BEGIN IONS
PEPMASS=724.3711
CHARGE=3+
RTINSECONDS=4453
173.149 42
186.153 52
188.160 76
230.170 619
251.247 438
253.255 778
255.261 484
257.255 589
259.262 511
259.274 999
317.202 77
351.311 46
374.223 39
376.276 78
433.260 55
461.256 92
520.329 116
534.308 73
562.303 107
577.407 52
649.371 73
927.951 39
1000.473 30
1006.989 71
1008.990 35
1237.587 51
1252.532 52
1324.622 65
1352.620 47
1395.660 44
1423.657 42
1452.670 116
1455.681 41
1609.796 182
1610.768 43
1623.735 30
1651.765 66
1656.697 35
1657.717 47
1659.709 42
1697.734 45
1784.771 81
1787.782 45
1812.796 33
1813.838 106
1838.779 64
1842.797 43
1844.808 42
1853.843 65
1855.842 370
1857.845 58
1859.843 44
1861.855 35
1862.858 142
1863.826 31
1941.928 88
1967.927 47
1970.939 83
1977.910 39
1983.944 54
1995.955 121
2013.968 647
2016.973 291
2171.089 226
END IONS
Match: no peptide assigned
Observed mass: 2170.091 Da

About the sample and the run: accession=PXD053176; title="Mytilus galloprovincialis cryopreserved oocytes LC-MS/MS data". The sample analysed here came from Mytilus galloprovincialis. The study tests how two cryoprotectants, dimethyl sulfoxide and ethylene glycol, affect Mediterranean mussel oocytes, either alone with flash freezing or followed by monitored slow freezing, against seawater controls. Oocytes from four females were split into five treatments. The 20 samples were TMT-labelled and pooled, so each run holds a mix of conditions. Sample conditions: material: oocytes; multiplexed conditions: seawater control, DMSO 1.5 M, ethylene glycol 1.5 M, each cryoprotectant with flash freezing or monitored slow freezing; fraction: 3. Protein digestion was performed with trypsin. Run on LTQ Orbitrap Elite.